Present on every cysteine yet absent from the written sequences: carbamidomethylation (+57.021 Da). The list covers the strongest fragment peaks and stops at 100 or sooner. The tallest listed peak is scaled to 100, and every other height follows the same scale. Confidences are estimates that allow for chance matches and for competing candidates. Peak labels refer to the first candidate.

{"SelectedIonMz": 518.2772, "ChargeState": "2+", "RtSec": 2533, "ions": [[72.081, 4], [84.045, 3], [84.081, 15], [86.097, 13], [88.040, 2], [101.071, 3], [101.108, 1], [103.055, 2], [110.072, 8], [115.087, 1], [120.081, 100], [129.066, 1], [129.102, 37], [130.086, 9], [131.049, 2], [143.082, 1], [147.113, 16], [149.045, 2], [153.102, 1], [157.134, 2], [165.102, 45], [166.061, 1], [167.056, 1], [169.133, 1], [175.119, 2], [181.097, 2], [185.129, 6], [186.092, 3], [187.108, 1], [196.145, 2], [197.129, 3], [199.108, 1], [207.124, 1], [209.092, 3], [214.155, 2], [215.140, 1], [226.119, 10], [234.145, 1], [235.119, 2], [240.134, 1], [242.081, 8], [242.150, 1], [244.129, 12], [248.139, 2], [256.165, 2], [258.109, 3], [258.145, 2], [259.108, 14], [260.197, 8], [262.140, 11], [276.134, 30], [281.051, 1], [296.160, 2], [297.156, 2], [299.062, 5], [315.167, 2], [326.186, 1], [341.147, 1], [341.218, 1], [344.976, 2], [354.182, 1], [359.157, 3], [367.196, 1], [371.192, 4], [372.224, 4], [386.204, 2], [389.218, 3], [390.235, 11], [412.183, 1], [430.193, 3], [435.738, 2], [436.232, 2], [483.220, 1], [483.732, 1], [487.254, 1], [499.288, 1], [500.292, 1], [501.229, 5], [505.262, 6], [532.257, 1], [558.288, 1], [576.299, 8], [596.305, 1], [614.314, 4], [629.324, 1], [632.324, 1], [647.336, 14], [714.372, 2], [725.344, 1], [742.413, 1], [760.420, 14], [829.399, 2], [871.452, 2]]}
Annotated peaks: 84.05: imm. Q-NH3; 84.08: imm. K-NH3; 86.10: imm. L/I; 88.04: imm. D; 101.07: imm. Q; 101.11: imm. K; 115.09: internal AA-CO; 120.08: imm. F; 129.10: y1-H2O; 130.09: y1-NH3; 143.08: internal AA; 147.11: y1; 157.13: internal LA-CO; 185.13: internal LA; 214.16: internal QL-CO; 242.15: internal QL; 244.13: y2-H2O; 248.14: a2; 256.17: internal LAA; 258.11: internal AAD; 259.11: b2-NH3; 262.14: y2; 276.13: b2; 315.17: y6-H2O²⁺; 359.16: internal DKD; 371.19: internal LAAD; 372.22: y3-H2O; 386.20: internal AADK; 389.22: b3; 390.24: y3; 430.19: internal ADKD; 435.74: y8-H2O²⁺; 436.23: y8-NH3²⁺; 487.25: y4-H2O; 505.26: y4; 558.29: y5-H2O; 576.30: y5; 629.32: y6-H2O; 647.34: y6; 742.41: y7-H2O; 760.42: y7; 871.45: y8-NH3
Sequences that fit:
* FQLAADKDK, 99%
Modifications: none
Elemental formula: C46H74N12O15
Calculated mass: 1034.5397 Da
Backbone bonds with an ion: 7 of 8
Stretches of unproven order: F1-Q2

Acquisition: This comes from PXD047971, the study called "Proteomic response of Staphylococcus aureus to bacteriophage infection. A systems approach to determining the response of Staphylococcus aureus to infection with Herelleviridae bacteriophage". The material is from Staphylococcus aureus. Sample details: strain: SA191REV (sequence type 239); material: cells; medium: LB. The digestion used trypsin. The experiment used Q Exactive HF as its mass spectrometer.